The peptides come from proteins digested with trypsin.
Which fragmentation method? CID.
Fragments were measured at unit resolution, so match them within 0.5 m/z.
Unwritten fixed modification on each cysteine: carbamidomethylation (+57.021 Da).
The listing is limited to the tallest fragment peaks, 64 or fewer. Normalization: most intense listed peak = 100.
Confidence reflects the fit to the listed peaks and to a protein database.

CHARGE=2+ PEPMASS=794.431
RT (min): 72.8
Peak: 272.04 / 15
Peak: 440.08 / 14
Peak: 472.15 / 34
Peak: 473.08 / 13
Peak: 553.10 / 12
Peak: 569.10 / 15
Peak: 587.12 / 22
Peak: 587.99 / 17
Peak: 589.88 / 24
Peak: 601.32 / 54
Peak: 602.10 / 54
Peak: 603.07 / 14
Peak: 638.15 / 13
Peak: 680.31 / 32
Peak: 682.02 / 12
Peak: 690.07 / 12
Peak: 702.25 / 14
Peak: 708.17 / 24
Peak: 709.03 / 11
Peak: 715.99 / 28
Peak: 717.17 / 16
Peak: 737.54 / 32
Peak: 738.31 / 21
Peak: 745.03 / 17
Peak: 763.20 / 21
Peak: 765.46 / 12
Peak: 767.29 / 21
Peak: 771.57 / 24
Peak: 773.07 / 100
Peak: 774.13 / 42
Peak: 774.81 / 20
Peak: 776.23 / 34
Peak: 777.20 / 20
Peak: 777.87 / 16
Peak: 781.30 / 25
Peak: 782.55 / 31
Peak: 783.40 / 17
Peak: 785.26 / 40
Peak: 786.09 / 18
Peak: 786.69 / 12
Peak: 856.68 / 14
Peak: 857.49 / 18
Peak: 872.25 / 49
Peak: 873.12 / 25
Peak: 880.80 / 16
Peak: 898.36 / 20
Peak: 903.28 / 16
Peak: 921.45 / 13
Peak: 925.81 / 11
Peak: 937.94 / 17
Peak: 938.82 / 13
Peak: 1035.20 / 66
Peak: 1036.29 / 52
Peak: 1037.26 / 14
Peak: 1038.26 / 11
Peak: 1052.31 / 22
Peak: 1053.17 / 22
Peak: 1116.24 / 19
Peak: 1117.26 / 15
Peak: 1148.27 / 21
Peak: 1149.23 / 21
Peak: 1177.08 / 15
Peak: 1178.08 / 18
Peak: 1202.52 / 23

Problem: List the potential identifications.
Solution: LPTQLYVWDSLPR (prob. 0.99)

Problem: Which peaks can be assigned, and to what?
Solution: 272.04 y2+, 440.08 b4+, 472.15 y4+, 473.08 y4+ iso1, 553.10 b5+, 569.10 y5-H2O+, 587.12 y5+, 715.99 b6+, 717.17 b6+ iso1, 737.54 y12++, 773.07 y6+, 774.13 y6+ iso1, 785.26 precursor-H2O++, 872.25 y7+, 873.12 y7+ iso1, 1035.20 y8+, 1036.29 y8+ iso1, 1116.24 b9+, 1117.26 b9+ iso1, 1148.27 y9+